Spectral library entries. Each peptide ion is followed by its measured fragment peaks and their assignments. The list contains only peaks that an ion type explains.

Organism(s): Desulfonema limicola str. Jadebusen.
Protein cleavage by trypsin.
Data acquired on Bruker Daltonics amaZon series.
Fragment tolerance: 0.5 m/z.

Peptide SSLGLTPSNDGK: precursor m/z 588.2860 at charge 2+
peak 440.41 / 206 (b5-18)
peak 458.36 / 365 (b5)
peak 501.37 / 223 (y10^2)
peak 541.36 / 159 (b6-18)
peak 559.46 / 321 (b6)
peak 617.38 / 999 (y6)
peak 718.46 / 845 (y7)
peak 831.46 / 61 (y8)
peak 888.59 / 95 (y9)
Assignment confidence: high